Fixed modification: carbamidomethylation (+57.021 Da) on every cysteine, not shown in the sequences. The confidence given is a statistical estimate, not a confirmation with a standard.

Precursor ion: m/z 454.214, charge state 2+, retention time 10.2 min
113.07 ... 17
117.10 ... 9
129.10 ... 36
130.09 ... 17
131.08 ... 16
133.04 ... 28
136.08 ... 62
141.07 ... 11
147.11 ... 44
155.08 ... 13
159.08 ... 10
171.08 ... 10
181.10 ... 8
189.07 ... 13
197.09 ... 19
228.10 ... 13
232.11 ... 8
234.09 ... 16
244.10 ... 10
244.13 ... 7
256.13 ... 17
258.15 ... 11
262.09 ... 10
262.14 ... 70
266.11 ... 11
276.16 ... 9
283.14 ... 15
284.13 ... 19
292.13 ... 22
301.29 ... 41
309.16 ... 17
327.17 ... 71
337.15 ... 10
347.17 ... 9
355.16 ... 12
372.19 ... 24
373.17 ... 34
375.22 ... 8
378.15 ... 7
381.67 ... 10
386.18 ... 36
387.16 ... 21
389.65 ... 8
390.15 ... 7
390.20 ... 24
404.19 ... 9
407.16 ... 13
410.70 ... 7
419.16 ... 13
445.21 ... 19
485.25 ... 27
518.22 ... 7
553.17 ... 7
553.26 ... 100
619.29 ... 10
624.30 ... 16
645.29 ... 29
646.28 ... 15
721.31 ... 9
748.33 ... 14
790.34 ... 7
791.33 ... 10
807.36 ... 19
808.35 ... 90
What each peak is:
mz,ion
147.11,y1 +K
262.14,y2 +D
390.20,y3 +Q
553.26,y4 +Y
624.30,y5 +A
808.35,y7 +N(-nh3)S
197.09,b2 +VN(-nh3)
284.13,b3 +S
355.16,b4 +A
518.22,b5 +Y
646.28,b6 +Q
129.10,y1-H2O
130.09,y1-NH3
244.13,y2-H2O
372.19,y3-H2O
373.17,y3-NH3
347.17,y6-H2O^2
790.34,y7-H2O
791.33,y7-NH3
266.11,b3-H2O
337.15,b4-H2O
256.13,a3
327.17,a4
445.21,p-H2O^2
131.08,internal SA-CO
141.07,internal SA-H2O
159.08,internal SA
244.10,internal QD
292.13,internal YQ
407.16,internal YQD
419.16,internal N(-nh3)SAY
136.08,imm(Y)
Potential peptides:
  VN(-nh3)SAYQDK (prob. 0.75)

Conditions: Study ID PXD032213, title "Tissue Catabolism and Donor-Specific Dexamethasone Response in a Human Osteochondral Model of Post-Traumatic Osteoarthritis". Sample organism: Homo sapiens. Conditions of this sample: material: explant culture medium; clinical group: normal (Collins grade 0-1); treatment: mechanical injury + TNF-alpha/IL-6/sIL-6R; dose: 60% strain impact; 25 ng/mL TNF-alpha + 50 ng/mL IL-6 + 250 ng/mL sIL-6R; time: pooled medium days 3-21; medium: low-glucose phenol red-free DMEM. Proteins were subjected to digestion with trypsin. Instrument used: Q Exactive HF-X. Fragmentation used: HCD.